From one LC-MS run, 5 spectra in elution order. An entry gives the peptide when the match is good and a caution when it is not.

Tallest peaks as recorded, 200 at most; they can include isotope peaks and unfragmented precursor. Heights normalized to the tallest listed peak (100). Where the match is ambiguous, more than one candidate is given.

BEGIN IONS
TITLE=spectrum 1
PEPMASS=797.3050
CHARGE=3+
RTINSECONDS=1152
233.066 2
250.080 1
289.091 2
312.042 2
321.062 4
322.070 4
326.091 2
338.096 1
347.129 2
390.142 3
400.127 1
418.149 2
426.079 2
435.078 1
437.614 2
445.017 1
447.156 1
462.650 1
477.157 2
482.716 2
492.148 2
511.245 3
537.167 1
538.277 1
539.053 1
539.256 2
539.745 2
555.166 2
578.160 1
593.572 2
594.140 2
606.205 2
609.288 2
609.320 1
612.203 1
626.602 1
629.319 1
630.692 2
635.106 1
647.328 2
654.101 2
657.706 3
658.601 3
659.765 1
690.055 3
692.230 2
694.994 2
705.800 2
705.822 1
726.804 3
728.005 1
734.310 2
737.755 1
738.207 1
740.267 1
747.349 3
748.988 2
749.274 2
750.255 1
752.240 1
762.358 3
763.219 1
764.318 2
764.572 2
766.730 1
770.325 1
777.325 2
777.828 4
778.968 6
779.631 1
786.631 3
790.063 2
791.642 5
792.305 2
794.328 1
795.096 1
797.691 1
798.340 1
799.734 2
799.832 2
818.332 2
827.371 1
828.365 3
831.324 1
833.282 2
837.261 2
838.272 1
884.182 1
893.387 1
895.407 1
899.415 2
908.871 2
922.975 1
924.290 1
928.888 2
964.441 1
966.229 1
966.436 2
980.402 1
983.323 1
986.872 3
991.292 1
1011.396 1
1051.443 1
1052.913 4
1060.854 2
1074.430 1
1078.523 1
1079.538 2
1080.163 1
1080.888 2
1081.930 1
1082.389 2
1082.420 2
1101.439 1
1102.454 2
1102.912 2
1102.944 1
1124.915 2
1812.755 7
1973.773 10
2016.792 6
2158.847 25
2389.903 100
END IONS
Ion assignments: 289.09 = b3; 400.13 = b4-H2O; 482.72 = y8^2; 539.26 = y9^2; 578.16 = b5; 629.32 = y5-H2O; 647.33 = y5; 762.36 = y6; 777.33 = y14^2; 777.83 = y14^2 M+1; 791.64 = precursor-NH3^3; 818.33 = y15-NH3^2; 837.26 = b7; 893.39 = y7; 924.29 = b8; 964.44 = y8; 986.87 = y17^2; 1812.76 = y16; 2158.85 = y19; 2389.90 = precursor
Proposed peptides:
- [Carbamyl]-GMGEC[Carbamidomethyl]C[Carbamidomethyl]VSGC[Carbamidomethyl]GDIAMDEENKK	very low

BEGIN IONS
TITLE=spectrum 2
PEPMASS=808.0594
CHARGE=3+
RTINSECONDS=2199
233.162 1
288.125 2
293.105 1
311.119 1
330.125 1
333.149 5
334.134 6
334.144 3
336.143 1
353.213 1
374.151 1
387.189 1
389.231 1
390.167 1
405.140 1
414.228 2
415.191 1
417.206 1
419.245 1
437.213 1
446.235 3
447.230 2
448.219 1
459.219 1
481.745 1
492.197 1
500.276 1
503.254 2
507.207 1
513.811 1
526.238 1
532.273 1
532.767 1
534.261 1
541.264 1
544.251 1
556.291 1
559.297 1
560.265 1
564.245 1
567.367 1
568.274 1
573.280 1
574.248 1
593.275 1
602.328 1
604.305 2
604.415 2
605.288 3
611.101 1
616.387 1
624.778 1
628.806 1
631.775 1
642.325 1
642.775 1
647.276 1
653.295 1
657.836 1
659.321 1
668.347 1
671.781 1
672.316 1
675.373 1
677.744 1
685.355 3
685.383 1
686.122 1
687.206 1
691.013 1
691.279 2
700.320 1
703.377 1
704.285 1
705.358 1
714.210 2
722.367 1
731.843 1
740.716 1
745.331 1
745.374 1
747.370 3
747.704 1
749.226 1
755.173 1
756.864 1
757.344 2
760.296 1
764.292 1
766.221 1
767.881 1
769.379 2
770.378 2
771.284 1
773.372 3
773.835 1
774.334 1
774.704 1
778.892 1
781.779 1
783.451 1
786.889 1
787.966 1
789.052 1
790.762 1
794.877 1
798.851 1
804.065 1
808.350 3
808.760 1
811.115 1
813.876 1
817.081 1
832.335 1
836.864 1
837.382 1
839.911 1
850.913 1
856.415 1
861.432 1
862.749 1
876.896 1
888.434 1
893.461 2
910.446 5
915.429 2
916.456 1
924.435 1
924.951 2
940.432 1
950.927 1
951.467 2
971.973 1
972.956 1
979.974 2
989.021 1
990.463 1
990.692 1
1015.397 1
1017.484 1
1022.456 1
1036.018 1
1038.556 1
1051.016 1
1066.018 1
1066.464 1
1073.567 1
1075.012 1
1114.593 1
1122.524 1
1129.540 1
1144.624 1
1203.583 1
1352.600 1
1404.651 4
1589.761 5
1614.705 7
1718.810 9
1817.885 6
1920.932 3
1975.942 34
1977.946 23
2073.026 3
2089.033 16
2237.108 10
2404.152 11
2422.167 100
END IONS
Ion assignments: 333.15 = b3; 389.23 = y3; 414.23 = internal VEGK; 446.24 = b4; 481.75 = y8^2; 503.25 = b5; 532.27 = y9^2; 604.31 = b6; 616.39 = y5; 675.37 = a7; 685.36 = b7-H2O; 703.38 = b7; 756.86 = b15-H2O^2; 757.34 = b15-NH3^2; 786.89 = y14-NH3^2; 836.86 = b16-H2O^2; 837.38 = b16-NH3^2; 850.91 = y15-H2O^2; 951.47 = y17-NH3^2; 979.97 = y18-NH3^2; 1036.02 = y19-H2O^2; 1114.59 = b11; 1129.54 = b21-NH3^2; 1404.65 = y12; 1589.76 = y14; 1718.81 = y15; 1817.89 = y16; 1975.94 = y18; 2089.03 = y19
Proposed peptides:
- NAFIGTVEGKPEDTAC[Carbamidomethyl]DKVIEK isolated at M+1	medium

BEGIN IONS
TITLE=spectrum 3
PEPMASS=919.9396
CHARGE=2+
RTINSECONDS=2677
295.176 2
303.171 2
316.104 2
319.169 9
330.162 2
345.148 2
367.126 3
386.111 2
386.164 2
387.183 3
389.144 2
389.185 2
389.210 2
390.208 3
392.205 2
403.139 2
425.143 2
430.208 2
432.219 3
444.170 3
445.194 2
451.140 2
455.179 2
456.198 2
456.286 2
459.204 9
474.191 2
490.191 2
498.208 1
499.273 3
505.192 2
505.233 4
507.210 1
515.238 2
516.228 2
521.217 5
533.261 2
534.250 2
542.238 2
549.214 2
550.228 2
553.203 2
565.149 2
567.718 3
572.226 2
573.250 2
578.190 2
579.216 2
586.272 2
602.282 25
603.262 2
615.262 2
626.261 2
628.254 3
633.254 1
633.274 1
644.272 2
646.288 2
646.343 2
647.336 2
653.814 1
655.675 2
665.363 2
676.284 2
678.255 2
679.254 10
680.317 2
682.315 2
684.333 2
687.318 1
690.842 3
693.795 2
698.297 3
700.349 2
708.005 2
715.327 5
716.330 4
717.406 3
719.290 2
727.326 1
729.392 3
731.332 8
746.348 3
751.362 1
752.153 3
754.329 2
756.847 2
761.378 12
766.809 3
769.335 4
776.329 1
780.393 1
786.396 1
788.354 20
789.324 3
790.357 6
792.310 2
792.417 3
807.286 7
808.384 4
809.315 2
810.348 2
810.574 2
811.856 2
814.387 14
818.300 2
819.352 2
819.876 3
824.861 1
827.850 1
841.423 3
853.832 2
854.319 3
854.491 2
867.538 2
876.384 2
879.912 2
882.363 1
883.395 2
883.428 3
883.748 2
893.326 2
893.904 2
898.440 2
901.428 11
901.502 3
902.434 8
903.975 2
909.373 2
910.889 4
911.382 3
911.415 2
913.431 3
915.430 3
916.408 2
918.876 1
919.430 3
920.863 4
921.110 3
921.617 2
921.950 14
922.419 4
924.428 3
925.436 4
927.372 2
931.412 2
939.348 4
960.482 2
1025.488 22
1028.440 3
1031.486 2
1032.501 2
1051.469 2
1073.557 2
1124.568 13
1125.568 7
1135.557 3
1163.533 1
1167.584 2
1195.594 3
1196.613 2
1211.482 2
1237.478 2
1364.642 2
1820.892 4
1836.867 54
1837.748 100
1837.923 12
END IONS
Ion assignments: -
Proposed peptides: unassigned

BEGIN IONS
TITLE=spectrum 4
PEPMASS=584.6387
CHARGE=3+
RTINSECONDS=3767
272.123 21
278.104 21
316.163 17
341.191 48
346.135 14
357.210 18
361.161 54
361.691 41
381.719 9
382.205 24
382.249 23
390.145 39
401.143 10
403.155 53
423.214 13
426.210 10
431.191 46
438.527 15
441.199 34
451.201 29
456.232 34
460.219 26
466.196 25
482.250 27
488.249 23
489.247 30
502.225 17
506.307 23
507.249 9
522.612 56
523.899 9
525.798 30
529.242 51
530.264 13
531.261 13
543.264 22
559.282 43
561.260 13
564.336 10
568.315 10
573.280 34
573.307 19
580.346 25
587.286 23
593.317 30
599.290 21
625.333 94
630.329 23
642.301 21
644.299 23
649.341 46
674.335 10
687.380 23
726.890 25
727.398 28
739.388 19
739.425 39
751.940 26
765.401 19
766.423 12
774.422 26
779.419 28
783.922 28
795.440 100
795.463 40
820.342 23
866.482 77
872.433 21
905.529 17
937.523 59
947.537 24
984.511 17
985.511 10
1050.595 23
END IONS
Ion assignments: 272.12 = internal GVD; 341.19 = y3; 431.19 = internal DMLA; 525.80 = y11^2; 568.32 = y5; 625.33 = y6; 726.89 = y15^2; 774.42 = y16-H2O^2; 795.44 = y8; 866.48 = y9; 937.52 = y10; 1050.60 = y11
Proposed peptides:
- ADLGVDMLAAGIGNIHGK	fairly high
Precursor error: -5.3 ppm
Residues the ladder does not order: A1-L3, G4-M7, G11-I12, N14-I15, H16-K18

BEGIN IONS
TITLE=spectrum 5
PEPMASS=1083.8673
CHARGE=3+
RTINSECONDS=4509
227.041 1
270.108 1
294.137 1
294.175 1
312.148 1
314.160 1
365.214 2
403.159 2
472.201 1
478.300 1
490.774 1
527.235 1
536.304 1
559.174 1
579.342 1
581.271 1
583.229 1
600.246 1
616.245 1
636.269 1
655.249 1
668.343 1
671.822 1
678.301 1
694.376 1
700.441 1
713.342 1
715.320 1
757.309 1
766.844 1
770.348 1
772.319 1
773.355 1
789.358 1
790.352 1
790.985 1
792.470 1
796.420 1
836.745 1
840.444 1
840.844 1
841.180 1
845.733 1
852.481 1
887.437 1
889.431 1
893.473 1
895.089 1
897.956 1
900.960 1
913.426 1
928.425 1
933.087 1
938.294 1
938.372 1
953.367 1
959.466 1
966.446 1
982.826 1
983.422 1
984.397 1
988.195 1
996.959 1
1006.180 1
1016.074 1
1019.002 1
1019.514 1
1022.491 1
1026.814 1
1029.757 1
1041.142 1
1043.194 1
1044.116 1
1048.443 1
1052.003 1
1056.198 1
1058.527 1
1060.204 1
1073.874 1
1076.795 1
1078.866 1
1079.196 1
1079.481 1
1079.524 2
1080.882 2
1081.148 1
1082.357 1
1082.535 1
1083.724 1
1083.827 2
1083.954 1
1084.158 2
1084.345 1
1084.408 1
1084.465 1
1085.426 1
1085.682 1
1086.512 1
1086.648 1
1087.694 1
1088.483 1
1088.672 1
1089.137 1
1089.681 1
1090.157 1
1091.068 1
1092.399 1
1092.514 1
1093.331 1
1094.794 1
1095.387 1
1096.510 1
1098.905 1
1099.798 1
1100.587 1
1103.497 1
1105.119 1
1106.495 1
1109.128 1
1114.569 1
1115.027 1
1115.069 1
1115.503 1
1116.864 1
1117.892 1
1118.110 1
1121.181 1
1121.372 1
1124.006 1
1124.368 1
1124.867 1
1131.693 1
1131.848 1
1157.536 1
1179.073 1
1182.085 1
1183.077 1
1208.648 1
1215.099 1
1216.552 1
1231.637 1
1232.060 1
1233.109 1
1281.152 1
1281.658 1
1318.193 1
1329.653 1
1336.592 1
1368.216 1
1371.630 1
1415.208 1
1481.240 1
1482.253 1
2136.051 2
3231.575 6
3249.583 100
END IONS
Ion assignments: 365.21 = y3; 403.16 = b3; 478.30 = y4; 579.34 = y5; 600.25 = b5-H2O; 694.38 = y6; 770.35 = b7-H2O; 887.44 = b8; 893.47 = y8; 1114.57 = b10; 1415.21 = y27-NH3^2
Proposed peptides:
- EC[Carbamidomethyl]INTAVVNIVNGADKESALQEAQDTLAFK isolated at M+1	very low
- EC[Carbamidomethyl]INTAVVNIVN[Deamidated]GADKESALQEAQDTLAFK	very low
- EC[Carbamidomethyl]INTAVVNIVNGADKESALQ[Deamidated]EAQDTLAFK	very low

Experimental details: The proteins had been digested by trypsin.